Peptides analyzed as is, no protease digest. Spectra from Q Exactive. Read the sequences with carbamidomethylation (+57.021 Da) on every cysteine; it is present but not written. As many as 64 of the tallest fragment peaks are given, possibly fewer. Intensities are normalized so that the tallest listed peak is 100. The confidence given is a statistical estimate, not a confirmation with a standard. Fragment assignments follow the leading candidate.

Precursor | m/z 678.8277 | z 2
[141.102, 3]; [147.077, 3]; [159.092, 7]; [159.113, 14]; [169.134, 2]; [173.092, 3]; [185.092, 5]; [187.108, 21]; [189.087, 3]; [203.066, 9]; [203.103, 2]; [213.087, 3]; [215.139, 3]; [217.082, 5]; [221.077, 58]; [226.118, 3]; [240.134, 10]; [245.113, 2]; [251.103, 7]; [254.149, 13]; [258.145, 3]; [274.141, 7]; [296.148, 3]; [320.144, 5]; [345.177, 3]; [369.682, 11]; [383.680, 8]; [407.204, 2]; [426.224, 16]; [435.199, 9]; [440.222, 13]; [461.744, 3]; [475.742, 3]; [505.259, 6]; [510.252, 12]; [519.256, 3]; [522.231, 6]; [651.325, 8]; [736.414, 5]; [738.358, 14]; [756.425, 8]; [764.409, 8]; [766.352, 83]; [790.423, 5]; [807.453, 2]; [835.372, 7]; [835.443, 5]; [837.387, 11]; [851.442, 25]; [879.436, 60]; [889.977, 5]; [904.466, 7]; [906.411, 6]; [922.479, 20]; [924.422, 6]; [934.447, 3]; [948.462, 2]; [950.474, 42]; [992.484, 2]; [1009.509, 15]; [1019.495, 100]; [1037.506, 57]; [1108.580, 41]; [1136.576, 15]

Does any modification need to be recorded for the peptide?
None to report.

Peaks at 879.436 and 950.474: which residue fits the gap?
The interval measures 71.038 and matches alanine (A), residue mass 71.037.

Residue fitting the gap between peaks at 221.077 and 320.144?
Subtraction gives 99.067, which matches the residue mass of valine (V) (99.068).

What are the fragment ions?
y2 +SD: 221.077
y3 +V: 320.144
b3 +DYR: 435.199
b4 +S: 522.231
b6 +PF: 766.352
b6²⁺: 383.680
b7 +I: 879.436
b7²⁺: 440.222
b8 +A: 950.474
b8²⁺: 475.742
b9 +S: 1037.506
b9²⁺: 519.256
b10 +V: 1136.576
y2-H2O: 203.066
b9-H2O: 1019.495
b9-H2O²⁺: 510.252
a2: 251.103
a3: 407.204
a6: 738.358
a7: 851.442
a8: 922.479
a9: 1009.509
a10: 1108.580
internal SV-CO: 159.113
internal SP: 185.092
internal SV: 187.108
internal ASV-H2O: 240.134
internal ASV: 258.145
internal SVS: 274.141
internal ASVS: 345.177

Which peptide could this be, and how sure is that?
#1 DYRSPFIASVSD - 99%

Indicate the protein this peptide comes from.
Vascular endothelial growth factor receptor 2 (Kdr, P35918, Mus musculus), residues 122 to 133.

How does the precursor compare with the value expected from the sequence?
Compared with the calculated m/z (678.8251), the error amounts to +3.8 ppm.

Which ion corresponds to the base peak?
The annotation at m/z 1019.495 is b9-H2O, which stands for the first 9 residues (DYRSPFIAS), charge 1+ after loss of water.